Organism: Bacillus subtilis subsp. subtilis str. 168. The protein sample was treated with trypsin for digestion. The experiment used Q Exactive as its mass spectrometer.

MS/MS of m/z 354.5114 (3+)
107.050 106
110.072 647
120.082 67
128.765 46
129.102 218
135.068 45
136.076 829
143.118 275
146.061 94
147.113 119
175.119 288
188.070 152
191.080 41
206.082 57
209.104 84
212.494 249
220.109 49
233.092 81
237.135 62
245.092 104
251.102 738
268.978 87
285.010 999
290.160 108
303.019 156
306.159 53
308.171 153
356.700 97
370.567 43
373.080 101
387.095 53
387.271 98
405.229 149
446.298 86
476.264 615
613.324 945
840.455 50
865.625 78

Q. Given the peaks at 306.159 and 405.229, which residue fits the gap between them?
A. Delta = 99.070; match: valine (V) (residue mass 99.068).

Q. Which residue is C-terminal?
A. Arginine, written R.

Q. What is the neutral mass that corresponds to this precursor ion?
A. 1060.512 Da, obtained as 3 × (m/z − 1.00728).

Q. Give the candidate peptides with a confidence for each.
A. DYAVHAVMR (0.99)

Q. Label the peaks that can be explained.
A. 175.119 is y1; 306.159 is y2; 405.229 is y3; 476.264 is y4; 613.324 is y5; 356.700 is y6(2+); 251.102 is a2; 209.104 is internal HA; 237.135 is internal VH; 308.171 is internal AVH; 110.072 is Imm-H; 136.076 is Imm-Y